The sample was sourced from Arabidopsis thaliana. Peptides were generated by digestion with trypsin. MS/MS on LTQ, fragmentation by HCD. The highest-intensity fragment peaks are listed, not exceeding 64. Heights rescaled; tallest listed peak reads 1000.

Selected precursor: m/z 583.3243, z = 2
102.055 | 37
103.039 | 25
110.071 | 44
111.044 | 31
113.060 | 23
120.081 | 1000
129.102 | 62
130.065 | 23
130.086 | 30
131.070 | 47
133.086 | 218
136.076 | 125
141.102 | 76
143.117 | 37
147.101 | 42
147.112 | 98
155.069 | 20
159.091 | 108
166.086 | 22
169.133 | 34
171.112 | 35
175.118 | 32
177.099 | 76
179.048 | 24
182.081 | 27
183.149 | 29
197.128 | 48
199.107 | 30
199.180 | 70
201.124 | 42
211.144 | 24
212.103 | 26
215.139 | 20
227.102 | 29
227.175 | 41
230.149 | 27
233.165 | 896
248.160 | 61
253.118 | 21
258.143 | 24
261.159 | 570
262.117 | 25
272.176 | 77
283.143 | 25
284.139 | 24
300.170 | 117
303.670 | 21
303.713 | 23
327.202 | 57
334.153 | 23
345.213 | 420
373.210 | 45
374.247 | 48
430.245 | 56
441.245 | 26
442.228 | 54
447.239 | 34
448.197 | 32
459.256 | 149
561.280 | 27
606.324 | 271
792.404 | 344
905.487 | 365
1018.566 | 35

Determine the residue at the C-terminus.
The residue is lysine (K).

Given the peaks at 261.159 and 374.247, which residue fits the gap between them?
Subtraction gives 113.088, which matches the residue mass of leucine or isoleucine (L/I) (113.084).

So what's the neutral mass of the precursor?
First m/z − 1.00728, then × 2: 1164.634 Da.

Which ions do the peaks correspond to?
147.112 y1; 248.160 y2; 345.213 y3; 459.256 y4; 606.324 y5; 792.404 y6; 905.487 y7; 1018.566 y8; 261.159 b2; 374.247 b3; 129.102 y1-H2O; 130.086 y1-NH3; 230.149 y2-H2O; 327.202 y3-H2O; 441.245 y4-H2O; 442.228 y4-NH3; 233.165 a2; 171.112 int PT-CO; 199.107 int PT; 199.180 int LL-CO; 212.103 int NP; 227.175 int LL; 262.117 int FN; 272.176 int LW-CO; 300.170 int LW; 334.153 int WF; 447.239 int LWF; 448.197 int WFN; 561.280 int LWFN; 120.081 imm. F; 159.091 imm. W

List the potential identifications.
- FLLWFNPTK | 99%

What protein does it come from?
Xyloglucan endotransglucosylase/hydrolase protein 3 (XTH3, Q9LJR7), residues 141 to 149 (other genes whose proteins hold it: 2).

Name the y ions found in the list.
y1, y2, y3, y4, y5, y6, y7 and y8.